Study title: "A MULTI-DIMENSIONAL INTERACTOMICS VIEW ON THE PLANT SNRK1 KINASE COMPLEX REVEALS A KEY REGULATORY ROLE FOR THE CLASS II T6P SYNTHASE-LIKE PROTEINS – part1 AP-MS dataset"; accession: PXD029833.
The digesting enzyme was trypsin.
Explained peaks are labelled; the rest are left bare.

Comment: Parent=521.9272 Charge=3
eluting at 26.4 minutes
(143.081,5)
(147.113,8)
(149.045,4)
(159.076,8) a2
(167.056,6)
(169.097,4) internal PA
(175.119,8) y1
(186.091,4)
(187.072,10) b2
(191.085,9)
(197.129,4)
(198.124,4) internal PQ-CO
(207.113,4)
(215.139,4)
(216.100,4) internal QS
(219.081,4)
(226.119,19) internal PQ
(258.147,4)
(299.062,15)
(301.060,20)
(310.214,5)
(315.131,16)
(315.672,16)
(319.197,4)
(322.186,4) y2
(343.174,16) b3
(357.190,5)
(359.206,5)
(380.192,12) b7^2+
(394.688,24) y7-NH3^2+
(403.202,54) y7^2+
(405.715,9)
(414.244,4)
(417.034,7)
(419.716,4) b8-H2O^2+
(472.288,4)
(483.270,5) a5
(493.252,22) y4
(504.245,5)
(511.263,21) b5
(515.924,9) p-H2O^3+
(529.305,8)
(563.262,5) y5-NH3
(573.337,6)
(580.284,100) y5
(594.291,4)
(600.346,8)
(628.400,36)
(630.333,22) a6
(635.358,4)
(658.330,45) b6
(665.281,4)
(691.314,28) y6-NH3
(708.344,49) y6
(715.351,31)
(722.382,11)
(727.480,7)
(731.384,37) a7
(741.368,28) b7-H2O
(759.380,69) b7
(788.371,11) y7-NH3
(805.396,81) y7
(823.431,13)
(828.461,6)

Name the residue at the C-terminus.
That is arginine (R).

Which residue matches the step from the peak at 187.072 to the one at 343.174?
The gap amounts to 156.102; the matching residue is arginine (R) at residue mass 156.101.

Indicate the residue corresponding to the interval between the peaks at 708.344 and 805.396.
With a residue mass of 97.053, proline (P) matches the gap of 97.052.

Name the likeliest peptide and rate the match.
GERPAFTPQSGNFR
Confidence: very strong

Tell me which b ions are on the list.
b2, b3, b5, b6 and b7.

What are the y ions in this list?
y1, y2, y4, y5, y6 and y7.

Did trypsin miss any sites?
Zero.

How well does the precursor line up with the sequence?
From the calculated m/z, 521.9269, an error of +0.5 ppm follows.